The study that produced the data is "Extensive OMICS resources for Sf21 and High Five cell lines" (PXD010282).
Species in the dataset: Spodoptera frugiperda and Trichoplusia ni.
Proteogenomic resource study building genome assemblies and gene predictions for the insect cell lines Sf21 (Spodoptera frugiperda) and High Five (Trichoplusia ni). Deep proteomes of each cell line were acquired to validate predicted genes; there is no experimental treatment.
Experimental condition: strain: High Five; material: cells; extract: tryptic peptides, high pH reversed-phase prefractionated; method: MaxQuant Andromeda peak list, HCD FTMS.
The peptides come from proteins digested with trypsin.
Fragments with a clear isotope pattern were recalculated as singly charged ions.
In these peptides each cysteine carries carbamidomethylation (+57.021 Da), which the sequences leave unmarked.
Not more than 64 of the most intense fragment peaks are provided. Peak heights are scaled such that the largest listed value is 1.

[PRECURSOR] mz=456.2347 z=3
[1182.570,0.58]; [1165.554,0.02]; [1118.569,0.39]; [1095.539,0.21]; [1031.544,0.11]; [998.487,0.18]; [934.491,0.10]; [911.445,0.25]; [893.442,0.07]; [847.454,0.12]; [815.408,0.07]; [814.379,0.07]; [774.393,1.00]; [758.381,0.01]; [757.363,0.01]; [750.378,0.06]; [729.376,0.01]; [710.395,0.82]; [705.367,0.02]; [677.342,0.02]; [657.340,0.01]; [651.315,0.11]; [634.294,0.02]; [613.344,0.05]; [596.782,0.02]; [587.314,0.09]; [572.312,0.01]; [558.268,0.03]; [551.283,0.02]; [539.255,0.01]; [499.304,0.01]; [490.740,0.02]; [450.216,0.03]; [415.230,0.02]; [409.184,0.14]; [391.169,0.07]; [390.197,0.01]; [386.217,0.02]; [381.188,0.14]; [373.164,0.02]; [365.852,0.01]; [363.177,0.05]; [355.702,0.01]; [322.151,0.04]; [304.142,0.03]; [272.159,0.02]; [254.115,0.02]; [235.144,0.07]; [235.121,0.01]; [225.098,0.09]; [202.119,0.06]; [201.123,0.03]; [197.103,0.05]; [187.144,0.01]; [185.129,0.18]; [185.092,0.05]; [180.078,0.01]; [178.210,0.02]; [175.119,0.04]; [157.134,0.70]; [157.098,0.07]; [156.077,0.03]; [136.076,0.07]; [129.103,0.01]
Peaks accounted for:
  175.12 y1 +R
  450.22 y3 +M[+15.9949]Q
  677.34 y5 +NI
  774.39 y6 +P
  911.45 y7 +H
  998.49 y8 +S
  1095.54 y9 +P
  365.85 y9^3+
  1182.57 y10 +S
  185.13 b2 +AI
  272.16 b3 +S
  386.22 y3-CH4SO
  613.34 y5-CH4SO
  710.40 y6-CH4SO
  757.36 y6-NH3
  847.45 y7-CH4SO
  934.49 y8-CH4SO
  490.74 y8-H2O^2+
  1031.54 y9-CH4SO
  1118.57 y10-CH4SO
  1165.55 y10-NH3
  157.13 a2
  157.10 internal-SP-CO
  185.09 internal-SP
  197.10 internal-SH-CO
  201.12 internal-IS
  225.10 internal-SH
  235.12 internal-HP
  304.14 internal-PSH-H2O
  322.15 internal-PSH
  409.18 internal-SPSH
Call: AISPSHPNIM[+15.9949]QR
Estimated probability: 0.99
Modifications: oxidation on M10 | Formula: C57H95N19O18S | Calculated monoisotopic mass: 1365.6823 Da | Mass error: -0.0 ppm | Share of listed intensity explained: 81% | Protein: Vacuolar protein sorting-associated protein 26 (LOC113505141, A0A7E5WTK7) | Order not shown by the fragments: A1-I2, N8-I9, M10-Q11